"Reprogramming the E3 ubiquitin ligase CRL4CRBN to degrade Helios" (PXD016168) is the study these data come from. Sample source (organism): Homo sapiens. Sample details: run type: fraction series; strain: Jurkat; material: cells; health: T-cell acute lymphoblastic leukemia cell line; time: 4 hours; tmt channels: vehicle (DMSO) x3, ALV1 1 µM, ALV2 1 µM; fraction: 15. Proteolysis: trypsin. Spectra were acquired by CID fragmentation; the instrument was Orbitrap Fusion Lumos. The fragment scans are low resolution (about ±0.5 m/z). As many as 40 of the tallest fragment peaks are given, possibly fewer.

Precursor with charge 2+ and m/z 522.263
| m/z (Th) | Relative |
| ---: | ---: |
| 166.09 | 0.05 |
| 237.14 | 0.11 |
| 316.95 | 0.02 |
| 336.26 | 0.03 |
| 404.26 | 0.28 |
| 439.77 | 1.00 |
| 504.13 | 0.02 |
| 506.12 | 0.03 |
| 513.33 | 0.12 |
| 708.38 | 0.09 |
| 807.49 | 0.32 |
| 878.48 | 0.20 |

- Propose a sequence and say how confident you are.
    (tmt)-NC(cam)GFVAF - almost certain, 99%

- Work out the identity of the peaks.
  166.09 is y1; 237.14 is y2; 336.26 is y3; 513.33 is precursor-H2O(2+); 708.38 is b4; 807.49 is b5; 878.48 is b6

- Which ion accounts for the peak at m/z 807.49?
  At m/z 807.49 the ion is b5, which denotes the first 5 residues (NCGFV), charge 1+.

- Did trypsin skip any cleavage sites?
  Zero missed sites.

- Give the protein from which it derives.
  U2 snRNP-associated SURP motif-containing protein (U2SURP, O15042), residues 319 to 325.